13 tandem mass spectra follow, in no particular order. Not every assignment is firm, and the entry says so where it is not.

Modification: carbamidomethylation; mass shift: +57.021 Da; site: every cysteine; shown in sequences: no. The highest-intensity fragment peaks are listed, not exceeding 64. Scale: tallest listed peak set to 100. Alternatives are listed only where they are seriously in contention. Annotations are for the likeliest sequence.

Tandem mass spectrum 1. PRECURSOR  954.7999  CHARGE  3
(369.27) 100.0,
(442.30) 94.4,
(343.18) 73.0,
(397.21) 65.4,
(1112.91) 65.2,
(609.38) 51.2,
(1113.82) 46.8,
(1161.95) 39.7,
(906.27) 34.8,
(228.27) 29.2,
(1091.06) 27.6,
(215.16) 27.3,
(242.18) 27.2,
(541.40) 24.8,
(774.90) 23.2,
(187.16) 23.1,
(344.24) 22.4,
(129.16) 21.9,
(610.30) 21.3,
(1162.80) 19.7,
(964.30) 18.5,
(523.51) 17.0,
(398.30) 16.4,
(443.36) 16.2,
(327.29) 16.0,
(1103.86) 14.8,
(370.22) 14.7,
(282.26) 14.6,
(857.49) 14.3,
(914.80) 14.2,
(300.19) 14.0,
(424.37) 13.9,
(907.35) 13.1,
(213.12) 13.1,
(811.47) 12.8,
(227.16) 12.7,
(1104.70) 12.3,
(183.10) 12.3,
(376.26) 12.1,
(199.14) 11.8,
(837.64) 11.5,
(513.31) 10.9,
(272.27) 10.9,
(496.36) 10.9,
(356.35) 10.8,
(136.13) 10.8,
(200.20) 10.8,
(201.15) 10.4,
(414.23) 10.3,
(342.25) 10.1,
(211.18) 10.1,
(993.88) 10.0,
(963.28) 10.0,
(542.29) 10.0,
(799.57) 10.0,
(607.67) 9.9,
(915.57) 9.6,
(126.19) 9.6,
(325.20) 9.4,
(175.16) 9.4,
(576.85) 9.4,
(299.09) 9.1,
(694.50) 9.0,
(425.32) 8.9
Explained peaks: y1 at 175.16, y2 at 272.27, y3 at 369.27, y16++ at 857.49, y22++ at 1161.95, b2 at 215.16, b3 at 343.18, b4 at 442.30, b5 at 541.40, y9-H3PO4 at 811.47, b3-H2O at 325.20, b4-H2O at 424.37, a2 at 187.16, y3 M+1 at 370.22, b4 M+1 at 443.36, b5 M+1 at 542.29
Peptide call: TLQVVPPSDPDPLLASWHGGTGTS[+79.9663]PPR, 75%; or TLQVVPPSDPDPLLASWHGGTGT[+79.9663]SPPR, 15%; or TLQVVPPSDPDPLLASWHGGT[+79.9663]GTSPPR, 5%
Too few site-determining ions to place the modification firmly.

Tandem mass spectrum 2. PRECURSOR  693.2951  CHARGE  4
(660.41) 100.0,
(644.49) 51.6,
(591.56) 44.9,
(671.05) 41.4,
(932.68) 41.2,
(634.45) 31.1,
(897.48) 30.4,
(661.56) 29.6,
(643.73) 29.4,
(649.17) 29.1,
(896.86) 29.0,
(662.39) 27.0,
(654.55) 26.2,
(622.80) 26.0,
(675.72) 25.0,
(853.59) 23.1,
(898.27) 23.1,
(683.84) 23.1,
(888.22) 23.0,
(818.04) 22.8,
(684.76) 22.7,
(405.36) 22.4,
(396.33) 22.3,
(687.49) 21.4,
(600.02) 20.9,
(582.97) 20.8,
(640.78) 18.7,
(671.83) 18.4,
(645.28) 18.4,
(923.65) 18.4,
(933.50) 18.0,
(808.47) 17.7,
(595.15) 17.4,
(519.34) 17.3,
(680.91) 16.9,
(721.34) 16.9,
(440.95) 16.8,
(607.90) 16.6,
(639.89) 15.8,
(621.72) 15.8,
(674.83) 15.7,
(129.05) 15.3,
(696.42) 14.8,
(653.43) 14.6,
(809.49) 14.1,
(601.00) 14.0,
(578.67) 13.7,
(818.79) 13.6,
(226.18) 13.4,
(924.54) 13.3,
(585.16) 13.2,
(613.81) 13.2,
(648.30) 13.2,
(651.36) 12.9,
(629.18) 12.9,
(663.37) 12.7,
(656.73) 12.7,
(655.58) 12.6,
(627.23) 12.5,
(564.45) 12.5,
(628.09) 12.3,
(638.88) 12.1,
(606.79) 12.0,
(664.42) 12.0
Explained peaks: y3 at 405.36, y4 at 519.34, y5 at 634.45, y6 at 721.34, y7 at 808.47, y13++ at 696.42, y16++ at 853.59, y18++ at 932.68, b5 at 591.56, b4-H3PO4 at 396.33, b6-H3PO4 at 564.45, b6-H2O at 644.49, b10-H3PO4++ at 440.95
Peptide call: TKS[+79.9663]PPASSAASADQHSQSGSSSDNTER, 65%; or T[+79.9663]KSPPASSAASADQHSQSGSSSDNTER, 25%
Too few site-determining ions to place the modification firmly.

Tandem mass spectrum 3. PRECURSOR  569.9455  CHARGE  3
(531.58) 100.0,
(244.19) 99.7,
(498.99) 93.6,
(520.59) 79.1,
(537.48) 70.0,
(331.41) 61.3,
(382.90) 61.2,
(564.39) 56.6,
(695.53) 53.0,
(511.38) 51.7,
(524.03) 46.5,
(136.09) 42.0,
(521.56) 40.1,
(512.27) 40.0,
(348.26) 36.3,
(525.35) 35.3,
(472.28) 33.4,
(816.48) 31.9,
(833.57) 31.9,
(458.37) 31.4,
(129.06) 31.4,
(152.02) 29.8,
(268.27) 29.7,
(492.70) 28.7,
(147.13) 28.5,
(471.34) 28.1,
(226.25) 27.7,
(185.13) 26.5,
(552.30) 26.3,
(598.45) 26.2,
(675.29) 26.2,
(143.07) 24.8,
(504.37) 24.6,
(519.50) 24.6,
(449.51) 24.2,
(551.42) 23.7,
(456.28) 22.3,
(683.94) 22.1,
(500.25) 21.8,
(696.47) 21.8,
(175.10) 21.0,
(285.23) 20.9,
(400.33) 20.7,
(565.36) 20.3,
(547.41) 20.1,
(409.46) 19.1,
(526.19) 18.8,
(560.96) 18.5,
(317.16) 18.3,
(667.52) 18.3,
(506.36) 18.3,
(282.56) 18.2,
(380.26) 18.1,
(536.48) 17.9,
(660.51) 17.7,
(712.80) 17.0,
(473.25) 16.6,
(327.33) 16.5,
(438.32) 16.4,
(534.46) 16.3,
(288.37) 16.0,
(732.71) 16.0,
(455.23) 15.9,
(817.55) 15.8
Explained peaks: y1 at 147.13, y2 at 244.19, y5 at 511.38, y6 at 598.45, y7 at 695.53, y7++ at 348.26, y10++ at 524.03, b2 at 285.23, b6++ at 380.26, y1-H2O at 129.06, y8-H3PO4++ at 382.90, y11-H3PO4++ at 531.58, b2-NH3 at 268.27, b6-H3PO4++ at 331.41, b8-H3PO4++ at 458.37, b12-H2O++ at 667.52, b13-H3PO4++ at 683.94, b4-H3PO4++ or y2-H2O at 226.25, b14-H3PO4++ or b13++ at 732.71, precursor-H3PO4+++ at 537.48, y7 M+1 at 696.47
Peptide call: KRPS[+79.9663]LPSS[+79.9663]PSPGLPK, 70%; or KRPS[+79.9663]LPS[+79.9663]SPSPGLPK, 15%; or KRPSLPS[+79.9663]S[+79.9663]PSPGLPK, 10%
Too few site-determining ions to place the modification firmly.

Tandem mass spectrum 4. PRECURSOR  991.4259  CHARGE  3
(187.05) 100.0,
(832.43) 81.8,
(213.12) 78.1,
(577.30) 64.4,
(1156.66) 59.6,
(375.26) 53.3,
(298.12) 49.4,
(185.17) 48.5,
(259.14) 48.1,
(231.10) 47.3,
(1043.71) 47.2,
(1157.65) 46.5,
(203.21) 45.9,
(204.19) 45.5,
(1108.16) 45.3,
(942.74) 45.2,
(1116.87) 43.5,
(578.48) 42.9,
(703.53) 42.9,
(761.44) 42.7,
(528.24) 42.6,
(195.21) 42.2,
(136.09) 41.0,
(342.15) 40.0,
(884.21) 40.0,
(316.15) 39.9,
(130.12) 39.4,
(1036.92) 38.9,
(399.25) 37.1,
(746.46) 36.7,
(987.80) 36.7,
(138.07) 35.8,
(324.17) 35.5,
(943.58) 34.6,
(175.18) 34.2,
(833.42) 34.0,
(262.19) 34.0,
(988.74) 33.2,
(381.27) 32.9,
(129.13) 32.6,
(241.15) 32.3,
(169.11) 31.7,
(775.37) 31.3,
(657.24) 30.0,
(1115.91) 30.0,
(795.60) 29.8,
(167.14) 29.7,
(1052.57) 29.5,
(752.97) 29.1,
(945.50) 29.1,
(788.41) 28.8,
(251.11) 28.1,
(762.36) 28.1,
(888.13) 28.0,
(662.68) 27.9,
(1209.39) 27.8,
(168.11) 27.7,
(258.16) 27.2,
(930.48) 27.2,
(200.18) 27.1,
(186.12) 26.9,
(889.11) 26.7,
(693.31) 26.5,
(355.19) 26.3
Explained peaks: y1 at 175.18, y2 at 262.19, y3 at 375.26, y5 at 577.30, y8 at 930.48, b2 at 231.10, y8-H3PO4 at 832.43, y9-H3PO4 at 945.50, y11-H3PO4 at 1156.66, b2-H2O at 213.12, b3-H2O at 342.15, b5-H2O at 528.24, a2 at 203.21, y8-H3PO4 M+1 at 833.42, y11-H3PO4 M+1 at 1157.65
Peptide call: ETEGEEQAQLLHVSS[+79.9663]PNLAS[+79.9663]DSDLSR, 75%; or ETEGEEQAQLLHVS[+79.9663]SPNLAS[+79.9663]DSDLSR, 15%; or ETEGEEQAQLLHVSS[+79.9663]PNLASDS[+79.9663]DLSR, 5%
Too few site-determining ions to place the modification firmly.

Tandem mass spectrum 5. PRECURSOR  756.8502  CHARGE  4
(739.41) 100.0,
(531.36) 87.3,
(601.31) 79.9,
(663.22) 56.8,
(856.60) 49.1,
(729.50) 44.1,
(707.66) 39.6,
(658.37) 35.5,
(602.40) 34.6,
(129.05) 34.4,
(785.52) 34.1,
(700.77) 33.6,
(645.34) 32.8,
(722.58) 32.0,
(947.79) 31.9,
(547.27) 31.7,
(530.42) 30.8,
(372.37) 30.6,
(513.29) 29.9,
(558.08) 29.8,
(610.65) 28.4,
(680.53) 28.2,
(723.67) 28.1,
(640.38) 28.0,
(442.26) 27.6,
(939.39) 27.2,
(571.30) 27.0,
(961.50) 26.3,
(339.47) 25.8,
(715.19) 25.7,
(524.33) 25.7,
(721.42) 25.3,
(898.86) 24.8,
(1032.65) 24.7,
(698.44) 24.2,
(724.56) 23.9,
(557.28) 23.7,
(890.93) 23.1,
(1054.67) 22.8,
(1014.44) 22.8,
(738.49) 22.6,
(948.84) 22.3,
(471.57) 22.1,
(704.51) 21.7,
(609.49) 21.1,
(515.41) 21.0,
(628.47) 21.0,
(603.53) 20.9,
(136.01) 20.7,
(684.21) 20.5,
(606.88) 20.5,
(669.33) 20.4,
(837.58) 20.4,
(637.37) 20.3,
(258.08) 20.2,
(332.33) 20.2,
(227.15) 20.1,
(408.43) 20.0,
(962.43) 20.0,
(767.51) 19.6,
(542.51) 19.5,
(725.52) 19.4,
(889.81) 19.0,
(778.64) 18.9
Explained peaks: none made
Peptide call: unassigned

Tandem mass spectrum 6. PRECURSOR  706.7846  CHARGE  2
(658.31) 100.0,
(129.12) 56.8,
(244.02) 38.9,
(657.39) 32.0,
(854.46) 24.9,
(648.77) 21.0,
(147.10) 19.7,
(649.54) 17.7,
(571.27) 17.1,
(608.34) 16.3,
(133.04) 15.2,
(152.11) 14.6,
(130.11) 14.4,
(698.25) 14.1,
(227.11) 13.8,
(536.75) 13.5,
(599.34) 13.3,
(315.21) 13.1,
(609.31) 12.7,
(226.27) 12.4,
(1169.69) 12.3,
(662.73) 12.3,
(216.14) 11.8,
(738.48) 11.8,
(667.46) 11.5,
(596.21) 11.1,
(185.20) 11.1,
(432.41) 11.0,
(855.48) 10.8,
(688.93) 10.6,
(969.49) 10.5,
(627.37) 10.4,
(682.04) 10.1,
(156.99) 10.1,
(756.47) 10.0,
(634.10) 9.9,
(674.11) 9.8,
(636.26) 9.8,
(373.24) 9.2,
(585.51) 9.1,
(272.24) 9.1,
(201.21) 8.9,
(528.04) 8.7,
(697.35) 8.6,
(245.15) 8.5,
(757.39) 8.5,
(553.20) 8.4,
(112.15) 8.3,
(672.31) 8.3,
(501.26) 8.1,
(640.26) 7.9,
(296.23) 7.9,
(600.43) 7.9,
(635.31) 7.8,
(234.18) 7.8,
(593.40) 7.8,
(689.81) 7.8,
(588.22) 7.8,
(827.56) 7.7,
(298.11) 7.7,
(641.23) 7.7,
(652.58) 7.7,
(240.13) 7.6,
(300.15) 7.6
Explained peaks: y1 at 147.10, y2 at 234.18, y4 at 432.41, y5 at 599.34, y8 at 854.46, y9 at 969.49, y11 at 1169.69, y11++ at 585.51, b2 at 244.02, b3 at 315.21, y1-H2O at 129.12, y5-H3PO4 at 501.26, y6-H3PO4 at 588.22, y8-H3PO4 at 756.47, y12-H2O++ at 640.26, b2-H2O at 226.27, b2-NH3 at 227.11, b3-NH3 at 298.11, a2 at 216.14, precursor-H3PO4++ at 657.39, y8 M+1 at 855.48
Peptide call: DQAEDPASS[+79.9663]PTSK, 85%; or DQAEDPASSPT[+79.9663]SK, 10%
Too few site-determining ions to place the modification firmly.
Error: +3.0 ppm | Share of listed intensity explained: 38%

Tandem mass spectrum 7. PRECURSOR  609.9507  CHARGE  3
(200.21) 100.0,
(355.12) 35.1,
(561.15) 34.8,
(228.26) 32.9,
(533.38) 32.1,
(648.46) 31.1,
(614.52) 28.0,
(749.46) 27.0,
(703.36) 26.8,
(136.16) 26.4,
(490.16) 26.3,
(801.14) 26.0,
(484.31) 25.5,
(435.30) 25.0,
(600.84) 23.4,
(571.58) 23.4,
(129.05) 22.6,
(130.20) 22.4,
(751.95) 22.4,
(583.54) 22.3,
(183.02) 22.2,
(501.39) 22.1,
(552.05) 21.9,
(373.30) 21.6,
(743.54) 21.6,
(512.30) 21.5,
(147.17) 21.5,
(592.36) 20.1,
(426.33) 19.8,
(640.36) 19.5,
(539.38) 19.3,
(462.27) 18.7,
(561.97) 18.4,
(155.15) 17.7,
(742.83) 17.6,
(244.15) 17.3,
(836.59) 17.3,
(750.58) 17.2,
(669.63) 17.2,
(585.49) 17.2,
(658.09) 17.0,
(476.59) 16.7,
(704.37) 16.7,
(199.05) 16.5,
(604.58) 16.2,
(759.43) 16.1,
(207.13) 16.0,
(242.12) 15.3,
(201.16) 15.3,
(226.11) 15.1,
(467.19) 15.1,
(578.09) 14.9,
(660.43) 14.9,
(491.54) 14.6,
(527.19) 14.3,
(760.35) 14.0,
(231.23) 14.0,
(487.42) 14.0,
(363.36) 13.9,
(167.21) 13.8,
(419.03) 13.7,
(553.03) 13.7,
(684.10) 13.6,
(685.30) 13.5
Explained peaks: y1 at 147.17, y3 at 373.30, y4 at 501.39, y6 at 703.36, y14++ at 801.14, b2 at 228.26, a2 at 200.21
Peptide call: NLTSSS[+79.9663]LNDISDKPEK, 35%; or NLTSSSLNDIS[+79.9663]DKPEK, 35%; or NLTSS[+79.9663]SLNDISDKPEK, 15%; or NLTS[+79.9663]SSLNDISDKPEK, 10%
Too few site-determining ions to place the modification firmly.

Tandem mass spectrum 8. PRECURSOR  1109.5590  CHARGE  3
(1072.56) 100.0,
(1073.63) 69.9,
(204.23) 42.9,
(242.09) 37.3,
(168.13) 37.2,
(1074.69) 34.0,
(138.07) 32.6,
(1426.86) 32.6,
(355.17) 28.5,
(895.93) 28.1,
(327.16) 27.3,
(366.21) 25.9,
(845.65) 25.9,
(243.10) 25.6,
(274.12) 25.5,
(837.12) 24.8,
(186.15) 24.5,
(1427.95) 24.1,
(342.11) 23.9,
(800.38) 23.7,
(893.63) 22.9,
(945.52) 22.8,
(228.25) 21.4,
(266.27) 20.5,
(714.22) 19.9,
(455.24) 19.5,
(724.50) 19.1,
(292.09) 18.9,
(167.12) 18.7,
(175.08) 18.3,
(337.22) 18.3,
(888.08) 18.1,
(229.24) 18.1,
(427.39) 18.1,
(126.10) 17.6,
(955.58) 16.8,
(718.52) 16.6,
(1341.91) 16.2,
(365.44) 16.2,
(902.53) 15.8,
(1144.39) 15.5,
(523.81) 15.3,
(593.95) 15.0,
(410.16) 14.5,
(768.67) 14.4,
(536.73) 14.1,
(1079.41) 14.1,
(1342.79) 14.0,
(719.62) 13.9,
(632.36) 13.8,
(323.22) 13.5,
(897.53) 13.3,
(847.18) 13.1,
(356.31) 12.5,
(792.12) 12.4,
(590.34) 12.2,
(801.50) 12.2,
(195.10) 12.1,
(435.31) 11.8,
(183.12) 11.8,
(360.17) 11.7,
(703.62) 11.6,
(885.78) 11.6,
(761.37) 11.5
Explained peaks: none made
Peptide call: not identified

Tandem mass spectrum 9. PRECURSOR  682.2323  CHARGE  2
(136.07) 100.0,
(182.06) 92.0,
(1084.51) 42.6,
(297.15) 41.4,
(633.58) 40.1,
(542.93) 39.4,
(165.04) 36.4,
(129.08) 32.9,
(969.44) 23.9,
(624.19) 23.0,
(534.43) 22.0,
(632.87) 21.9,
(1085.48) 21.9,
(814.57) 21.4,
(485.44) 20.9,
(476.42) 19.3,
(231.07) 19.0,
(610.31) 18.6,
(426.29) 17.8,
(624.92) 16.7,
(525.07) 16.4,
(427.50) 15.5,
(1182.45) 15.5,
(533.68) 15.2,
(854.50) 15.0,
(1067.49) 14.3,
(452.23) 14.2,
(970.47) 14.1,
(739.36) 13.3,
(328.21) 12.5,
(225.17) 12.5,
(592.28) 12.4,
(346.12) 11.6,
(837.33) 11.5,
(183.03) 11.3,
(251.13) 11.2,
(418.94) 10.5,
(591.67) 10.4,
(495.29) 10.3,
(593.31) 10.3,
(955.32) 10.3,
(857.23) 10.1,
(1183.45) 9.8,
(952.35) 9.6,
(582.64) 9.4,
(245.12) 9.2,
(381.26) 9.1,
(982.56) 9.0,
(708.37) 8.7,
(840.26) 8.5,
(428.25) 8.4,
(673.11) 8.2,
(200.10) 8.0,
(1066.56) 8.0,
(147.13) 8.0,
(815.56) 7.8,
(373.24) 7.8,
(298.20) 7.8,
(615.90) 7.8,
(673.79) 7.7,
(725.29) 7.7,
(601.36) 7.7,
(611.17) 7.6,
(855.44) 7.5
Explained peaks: y1 at 147.13, y5++ at 297.15, y6 at 708.37, y10 at 1182.45, y10++ at 591.67, y1-H2O at 129.08, y2-NH3 at 245.12, y7-H2O at 837.33, y8-H2O at 952.35, a2 at 251.13, precursor-H3PO4++ at 633.58, y10 M+1 at 1183.45
Peptide call: T[+79.9663]PDDM[+15.9949]DTETDK, 99%
Error: -2.5 ppm | Share of listed intensity explained: 18%

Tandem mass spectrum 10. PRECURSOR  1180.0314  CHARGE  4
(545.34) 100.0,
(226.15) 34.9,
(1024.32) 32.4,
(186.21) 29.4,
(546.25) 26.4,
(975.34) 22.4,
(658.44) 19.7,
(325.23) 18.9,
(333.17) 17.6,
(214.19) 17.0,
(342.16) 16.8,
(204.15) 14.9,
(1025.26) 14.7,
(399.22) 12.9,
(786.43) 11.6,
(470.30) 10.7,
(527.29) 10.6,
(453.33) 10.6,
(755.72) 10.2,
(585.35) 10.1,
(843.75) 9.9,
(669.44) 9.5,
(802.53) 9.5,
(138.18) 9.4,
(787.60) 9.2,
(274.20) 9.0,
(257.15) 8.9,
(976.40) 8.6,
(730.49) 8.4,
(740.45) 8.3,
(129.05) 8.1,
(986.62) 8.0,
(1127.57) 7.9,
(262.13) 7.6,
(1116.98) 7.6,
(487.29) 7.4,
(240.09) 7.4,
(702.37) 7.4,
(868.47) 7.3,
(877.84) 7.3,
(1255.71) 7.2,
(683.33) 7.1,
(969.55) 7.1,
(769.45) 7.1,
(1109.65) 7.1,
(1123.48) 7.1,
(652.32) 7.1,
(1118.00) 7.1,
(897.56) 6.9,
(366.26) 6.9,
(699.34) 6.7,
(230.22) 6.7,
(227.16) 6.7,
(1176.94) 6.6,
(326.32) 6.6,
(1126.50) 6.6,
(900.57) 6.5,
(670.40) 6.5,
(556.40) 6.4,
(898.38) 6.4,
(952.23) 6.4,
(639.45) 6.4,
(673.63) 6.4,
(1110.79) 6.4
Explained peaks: none made
Peptide call: no peptide assigned

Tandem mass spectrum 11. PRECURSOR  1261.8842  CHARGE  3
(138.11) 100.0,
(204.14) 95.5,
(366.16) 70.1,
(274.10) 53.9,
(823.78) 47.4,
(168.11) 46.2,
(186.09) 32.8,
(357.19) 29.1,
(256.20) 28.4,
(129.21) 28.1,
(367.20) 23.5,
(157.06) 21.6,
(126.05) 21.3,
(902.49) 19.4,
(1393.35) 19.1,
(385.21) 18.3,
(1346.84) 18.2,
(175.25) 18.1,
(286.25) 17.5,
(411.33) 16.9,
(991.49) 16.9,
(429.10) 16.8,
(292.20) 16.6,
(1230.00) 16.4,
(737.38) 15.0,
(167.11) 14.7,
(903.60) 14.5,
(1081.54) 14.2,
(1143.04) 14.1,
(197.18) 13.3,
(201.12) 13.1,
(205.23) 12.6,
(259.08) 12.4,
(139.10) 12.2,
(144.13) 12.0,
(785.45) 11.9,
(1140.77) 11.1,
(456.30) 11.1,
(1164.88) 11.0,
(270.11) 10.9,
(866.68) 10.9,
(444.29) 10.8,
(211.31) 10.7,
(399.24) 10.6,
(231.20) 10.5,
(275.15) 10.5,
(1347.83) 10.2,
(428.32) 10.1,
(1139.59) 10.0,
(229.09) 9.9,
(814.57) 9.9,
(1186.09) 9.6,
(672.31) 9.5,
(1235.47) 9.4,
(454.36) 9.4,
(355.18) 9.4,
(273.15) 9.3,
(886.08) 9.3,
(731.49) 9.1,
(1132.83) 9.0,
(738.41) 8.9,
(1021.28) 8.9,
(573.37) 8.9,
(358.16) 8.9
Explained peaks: none made
Peptide call: no confident match

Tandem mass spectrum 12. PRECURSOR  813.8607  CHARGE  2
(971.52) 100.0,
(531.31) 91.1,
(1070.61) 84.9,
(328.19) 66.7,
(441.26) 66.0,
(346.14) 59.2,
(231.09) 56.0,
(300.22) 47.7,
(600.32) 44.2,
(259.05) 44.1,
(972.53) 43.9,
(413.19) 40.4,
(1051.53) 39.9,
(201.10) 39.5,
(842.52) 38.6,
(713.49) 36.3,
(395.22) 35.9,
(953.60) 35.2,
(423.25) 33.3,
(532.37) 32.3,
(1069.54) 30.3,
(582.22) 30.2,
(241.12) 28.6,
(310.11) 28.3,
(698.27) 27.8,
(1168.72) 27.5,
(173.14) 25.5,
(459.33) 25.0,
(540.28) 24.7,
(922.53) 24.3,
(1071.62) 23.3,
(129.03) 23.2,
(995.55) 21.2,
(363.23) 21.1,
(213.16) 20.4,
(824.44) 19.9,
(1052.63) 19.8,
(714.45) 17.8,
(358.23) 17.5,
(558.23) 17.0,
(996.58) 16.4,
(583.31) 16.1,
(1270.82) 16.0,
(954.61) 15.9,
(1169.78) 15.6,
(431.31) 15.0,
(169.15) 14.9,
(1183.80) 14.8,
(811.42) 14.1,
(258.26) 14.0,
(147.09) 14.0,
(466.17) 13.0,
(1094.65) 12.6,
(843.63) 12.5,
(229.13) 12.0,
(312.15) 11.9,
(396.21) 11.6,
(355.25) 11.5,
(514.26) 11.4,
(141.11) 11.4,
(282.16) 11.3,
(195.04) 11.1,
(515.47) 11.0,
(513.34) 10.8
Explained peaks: y1 at 147.09, y3 at 363.23, y5 at 531.31, y6 at 698.27, y7 at 811.42, y9 at 1069.54, b2 at 259.05, b3 at 346.14, b4 at 459.33, b5 at 558.23, y1-H2O at 129.03, y5-H2O at 513.34, y5-NH3 at 514.26, y6-H3PO4 at 600.32, y7-H3PO4 at 713.49, y8-H3PO4 at 842.52, y9-H3PO4 at 971.52, y10-H3PO4 at 1070.61, b2-H2O at 241.12, b3-H2O at 328.19, b4-H2O at 441.26, b5-H2O at 540.28, a2 at 231.09, a4 at 431.31, y5 M+1 at 532.37, y7-H3PO4 M+1 at 714.45, y8-H3PO4 M+1 at 843.63, y9-H3PO4 M+1 at 972.53, y10-H3PO4 M+1 at 1071.62
Peptide call: EESLVEELS[+79.9663]PASEK, 99%
Error: -0.3 ppm | Share of listed intensity explained: 59%

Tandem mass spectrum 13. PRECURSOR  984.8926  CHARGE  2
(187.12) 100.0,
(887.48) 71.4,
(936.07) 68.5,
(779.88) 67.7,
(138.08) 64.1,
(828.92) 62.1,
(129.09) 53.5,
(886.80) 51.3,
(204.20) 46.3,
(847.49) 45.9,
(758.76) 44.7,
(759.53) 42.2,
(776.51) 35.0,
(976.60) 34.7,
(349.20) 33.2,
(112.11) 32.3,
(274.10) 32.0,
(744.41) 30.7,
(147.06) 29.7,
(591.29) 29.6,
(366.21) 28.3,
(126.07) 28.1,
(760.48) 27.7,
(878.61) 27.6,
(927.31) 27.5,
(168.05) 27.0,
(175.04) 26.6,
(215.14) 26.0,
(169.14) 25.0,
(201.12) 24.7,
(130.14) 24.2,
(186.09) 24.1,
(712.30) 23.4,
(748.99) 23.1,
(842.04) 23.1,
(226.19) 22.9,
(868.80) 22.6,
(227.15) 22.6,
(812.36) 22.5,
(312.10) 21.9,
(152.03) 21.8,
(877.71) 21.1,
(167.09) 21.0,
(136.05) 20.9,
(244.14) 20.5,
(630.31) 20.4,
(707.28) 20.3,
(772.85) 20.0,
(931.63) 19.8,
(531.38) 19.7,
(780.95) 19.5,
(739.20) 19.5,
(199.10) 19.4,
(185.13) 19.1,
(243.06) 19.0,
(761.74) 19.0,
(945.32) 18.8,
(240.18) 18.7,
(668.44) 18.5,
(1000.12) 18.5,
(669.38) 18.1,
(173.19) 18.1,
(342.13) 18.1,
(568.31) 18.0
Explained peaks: y1 at 147.06, y3 at 349.20, y5 at 591.29, y7 at 776.51, y8 at 847.49, y9 at 976.60, y13++ at 758.76, b2 at 215.14, b5 at 568.31, y1-H2O at 129.09, y2-H2O at 244.14, y15-H3PO4++ at 828.92, a2 at 187.12, a6 at 707.28, precursor-H3PO4++ at 936.07
Peptide call: TIAS[+79.9663]DS[+79.9663]EEEAGKELSDK, 95%
Error: +2.9 ppm | Share of listed intensity explained: 32%

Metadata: The sample was sourced from Homo sapiens. The spectra were recorded on Orbitrap Fusion Lumos. Fragments were measured at unit resolution, so match them within 0.5 m/z.